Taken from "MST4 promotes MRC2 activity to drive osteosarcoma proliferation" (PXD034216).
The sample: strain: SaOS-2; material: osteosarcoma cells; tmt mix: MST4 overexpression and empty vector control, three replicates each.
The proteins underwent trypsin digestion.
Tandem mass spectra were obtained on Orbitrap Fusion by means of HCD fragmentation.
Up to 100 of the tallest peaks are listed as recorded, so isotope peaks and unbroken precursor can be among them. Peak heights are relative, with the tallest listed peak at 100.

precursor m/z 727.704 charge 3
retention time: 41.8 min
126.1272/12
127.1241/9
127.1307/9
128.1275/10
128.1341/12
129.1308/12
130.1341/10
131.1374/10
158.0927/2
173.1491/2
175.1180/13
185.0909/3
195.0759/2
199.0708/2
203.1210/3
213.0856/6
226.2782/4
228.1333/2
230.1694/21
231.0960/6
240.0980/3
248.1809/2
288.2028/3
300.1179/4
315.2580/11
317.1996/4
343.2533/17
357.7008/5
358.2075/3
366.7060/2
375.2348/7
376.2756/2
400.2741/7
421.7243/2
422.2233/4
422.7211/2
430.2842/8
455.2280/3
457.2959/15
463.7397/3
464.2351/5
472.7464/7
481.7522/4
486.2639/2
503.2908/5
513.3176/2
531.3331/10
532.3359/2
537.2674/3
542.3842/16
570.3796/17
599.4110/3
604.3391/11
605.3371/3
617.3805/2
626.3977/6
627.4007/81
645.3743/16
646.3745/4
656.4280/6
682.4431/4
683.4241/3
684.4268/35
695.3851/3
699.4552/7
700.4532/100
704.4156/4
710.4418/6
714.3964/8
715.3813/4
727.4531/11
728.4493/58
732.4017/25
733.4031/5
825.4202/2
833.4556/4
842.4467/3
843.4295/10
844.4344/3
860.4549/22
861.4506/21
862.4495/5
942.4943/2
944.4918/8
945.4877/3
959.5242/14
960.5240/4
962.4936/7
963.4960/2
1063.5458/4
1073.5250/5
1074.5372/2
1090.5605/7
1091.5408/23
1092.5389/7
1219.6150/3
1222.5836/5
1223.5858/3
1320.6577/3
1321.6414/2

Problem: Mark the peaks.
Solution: 126.1272 [reporter ion]; 127.1241 [reporter ion]; 127.1307 [reporter ion]; 128.1275 [reporter ion]; 128.1341 [reporter ion]; 129.1308 [reporter ion]; 130.1341 [reporter ion]; 131.1374 [reporter ion]; 158.0927 [y1-NH3]; 175.1180 [y1]; 230.1694 [cleaved tag]; 288.2028 [y2]; 317.1996 [b1]; 357.7008 [y6-H2O++]; 358.2075 [y3-NH3]; 366.7060 [y6++]; 375.2348 [y3]; 421.7243 [y7-H2O++]; 422.2233 [y7-NH3++]; 422.7211 [y7-NH3++ isotope]; 430.2842 [b2]; 486.2639 [y4-NH3]; 503.2908 [y4]; 513.3176 [b3-H2O]; 531.3331 [b3]; 532.3359 [b3 isotope]; 537.2674 [y9-NH3++]; 604.3391 [y5]; 605.3371 [y5 isotope]; 617.3805 [a4]; 645.3743 [b4]; 646.3745 [b4 isotope]; 704.4156 [a5]; 714.3964 [b5-H2O]; 715.3813 [b5-NH3]; 732.4017 [b5]; 733.4031 [b5 isotope]; 842.4467 [y7-H2O]; 843.4295 [b6-H2O]; 844.4344 [b6-H2O isotope]; 860.4549 [y7]; 861.4506 [y7 isotope]; 862.4495 [y7 2nd isotope]; 942.4943 [y8-NH3]; 944.4918 [b7-H2O]; 945.4877 [b7-H2O isotope]; 959.5242 [y8]; 960.5240 [y8 isotope]; 962.4936 [b7]; 963.4960 [b7 isotope]; 1063.5458 [a8]; 1073.5250 [b8-H2O]; 1074.5372 [b8-H2O isotope]; 1090.5605 [y9]; 1091.5408 [b8]; 1092.5389 [b8 isotope]; 1219.6150 [y10]; 1222.5836 [b9]; 1223.5858 [b9 isotope]; 1320.6577 [y11]; 1321.6414 [b10]

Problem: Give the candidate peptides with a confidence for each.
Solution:
- [TMT6plex]-SLTNSETEMVQQTQSLR, near certain, 99%

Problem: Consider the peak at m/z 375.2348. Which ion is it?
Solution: Ion y3 is the peak at m/z 375.2348: the last 3 residues (SLR), charge 1+.

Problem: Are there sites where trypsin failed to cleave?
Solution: No missed cleavages.

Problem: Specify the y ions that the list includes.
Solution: y1, y2, y3, y4, y5, y6, y7, y8, y9, y10 and y11.